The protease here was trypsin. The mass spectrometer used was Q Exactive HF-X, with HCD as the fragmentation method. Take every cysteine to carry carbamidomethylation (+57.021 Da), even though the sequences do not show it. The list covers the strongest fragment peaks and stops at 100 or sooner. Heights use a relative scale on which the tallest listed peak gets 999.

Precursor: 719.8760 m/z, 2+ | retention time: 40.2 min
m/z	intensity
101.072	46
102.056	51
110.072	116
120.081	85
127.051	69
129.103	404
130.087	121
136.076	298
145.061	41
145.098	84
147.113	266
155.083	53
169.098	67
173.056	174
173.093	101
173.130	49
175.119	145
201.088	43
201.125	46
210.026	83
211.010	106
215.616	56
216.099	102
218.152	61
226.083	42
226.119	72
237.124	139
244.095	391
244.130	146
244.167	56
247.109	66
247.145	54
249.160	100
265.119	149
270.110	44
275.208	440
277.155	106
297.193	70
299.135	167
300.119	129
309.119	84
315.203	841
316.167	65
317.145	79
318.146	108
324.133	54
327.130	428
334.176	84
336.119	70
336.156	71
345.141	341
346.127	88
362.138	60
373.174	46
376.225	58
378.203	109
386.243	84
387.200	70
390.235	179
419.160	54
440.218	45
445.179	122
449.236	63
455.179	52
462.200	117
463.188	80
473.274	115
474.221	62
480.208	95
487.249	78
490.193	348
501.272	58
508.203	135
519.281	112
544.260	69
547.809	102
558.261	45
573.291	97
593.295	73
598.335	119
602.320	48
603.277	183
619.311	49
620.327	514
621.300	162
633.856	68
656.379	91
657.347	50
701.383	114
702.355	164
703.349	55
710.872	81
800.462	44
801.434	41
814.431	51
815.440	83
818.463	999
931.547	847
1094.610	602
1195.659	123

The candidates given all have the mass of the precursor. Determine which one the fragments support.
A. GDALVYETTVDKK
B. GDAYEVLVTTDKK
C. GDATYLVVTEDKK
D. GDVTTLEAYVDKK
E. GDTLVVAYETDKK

Option C: GDATYLVVTEDKK.

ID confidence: 99%
Assignments:
102.056: imm(E)
129.103: y1-H2O
130.087: y1-NH3
136.076: imm(Y)
145.061: a2
145.098: internal AT-CO
147.113: y1
155.083: internal AT-H2O
173.056: b2
173.093: internal AT
173.130: internal VT-CO
201.125: internal VT
216.099: a3
226.083: b3-H2O
237.124: internal TY-CO
244.095: b3
244.130: internal DK
247.109: internal TY-H2O
249.160: internal YL-CO
265.119: internal TY
275.208: y2
277.155: internal YL
317.145: a4
318.146: internal ATY-H2O
327.130: b4-H2O
336.156: internal ATY
345.141: b4
346.127: internal TED
373.174: internal EDK
376.225: internal YLV
378.203: internal TYL
390.235: y3
474.221: internal TEDK
480.208: a5
490.193: b5-H2O
501.272: y4-H2O
508.203: b5
519.281: y4
547.809: y9++
598.335: y10++
602.320: y5-H2O
603.277: b6-H2O
620.327: y5
633.856: y11++
701.383: y6-H2O
710.872: prec-H2O++
801.434: y7-NH3
818.463: y7
931.547: y8
1094.610: y9
1195.659: y10